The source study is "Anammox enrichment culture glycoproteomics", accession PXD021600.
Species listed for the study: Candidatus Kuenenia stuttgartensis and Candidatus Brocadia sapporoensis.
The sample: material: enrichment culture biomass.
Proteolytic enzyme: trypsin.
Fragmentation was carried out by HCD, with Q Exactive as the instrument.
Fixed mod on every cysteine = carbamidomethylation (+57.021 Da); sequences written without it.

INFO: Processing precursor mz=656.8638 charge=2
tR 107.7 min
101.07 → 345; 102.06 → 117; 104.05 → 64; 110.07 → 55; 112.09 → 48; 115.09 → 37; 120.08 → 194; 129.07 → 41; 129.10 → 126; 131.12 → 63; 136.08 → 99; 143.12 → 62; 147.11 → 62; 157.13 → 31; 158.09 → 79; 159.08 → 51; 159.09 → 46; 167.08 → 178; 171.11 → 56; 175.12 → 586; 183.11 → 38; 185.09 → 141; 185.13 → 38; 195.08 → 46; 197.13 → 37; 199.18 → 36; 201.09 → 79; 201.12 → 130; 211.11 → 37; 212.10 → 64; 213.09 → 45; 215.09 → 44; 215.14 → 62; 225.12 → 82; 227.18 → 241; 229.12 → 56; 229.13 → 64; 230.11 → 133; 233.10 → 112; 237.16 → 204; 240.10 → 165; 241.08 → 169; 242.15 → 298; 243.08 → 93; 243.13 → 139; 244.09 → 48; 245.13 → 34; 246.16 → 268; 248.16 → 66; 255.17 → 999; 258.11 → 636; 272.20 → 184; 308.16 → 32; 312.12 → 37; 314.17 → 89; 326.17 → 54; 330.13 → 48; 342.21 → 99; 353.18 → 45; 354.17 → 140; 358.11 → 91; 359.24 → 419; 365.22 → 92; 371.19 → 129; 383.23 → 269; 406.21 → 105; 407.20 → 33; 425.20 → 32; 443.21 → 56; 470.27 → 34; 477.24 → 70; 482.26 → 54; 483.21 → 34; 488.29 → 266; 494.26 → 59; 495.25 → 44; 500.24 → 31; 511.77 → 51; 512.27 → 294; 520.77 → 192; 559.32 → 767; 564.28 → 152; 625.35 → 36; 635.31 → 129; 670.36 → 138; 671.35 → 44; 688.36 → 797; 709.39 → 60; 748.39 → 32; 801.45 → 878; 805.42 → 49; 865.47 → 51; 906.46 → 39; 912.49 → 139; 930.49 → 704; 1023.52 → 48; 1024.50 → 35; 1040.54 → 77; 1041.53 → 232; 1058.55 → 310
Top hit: [Formyl]-IIQELEAELAR
Posterior probability: 0.80
Neutral mass: 1311.713 Da
Peak identities: 101.07 = Q immonium | 102.06 = E immonium | 112.09 = R-NH3 immonium | 157.13 = internal-LA-CO | 158.09 = y1-NH3 | 175.12 = y1 | 185.13 = internal-LA | 201.09 = internal-EA | 215.14 = internal-EL-CO | 225.12 = internal-EL-H2O | 227.18 = a2 | 229.13 = y2-NH3 | 230.11 = internal-QE-CO | 237.16 = b2-H2O | 240.10 = internal-QE-H2O | 242.15 = internal-IQ | 243.13 = internal-EL | 246.16 = y2 | 255.17 = b2 | 258.11 = internal-QE | 312.12 = internal-EAE-H2O | 314.17 = internal-LEA | 330.13 = internal-EAE | 342.21 = y3-NH3 | 353.18 = internal-IQE-H2O | 359.24 = y3 | 365.22 = b3-H2O | 371.19 = internal-IQE | 383.23 = b3 | 443.21 = internal-ELEA | 470.27 = y4-H2O | 488.29 = y4 | 495.25 = b4-NH3 | 500.24 = internal-QELE | 512.27 = b4 | 520.77 = y9-H2O^2 | 559.32 = y5 | 625.35 = b5 | 670.36 = y6-H2O | 688.36 = y6 | 801.45 = y7 | 912.49 = y8-H2O | 930.49 = y8 | 1040.54 = y9-H2O | 1041.53 = y9-NH3 | 1058.55 = y9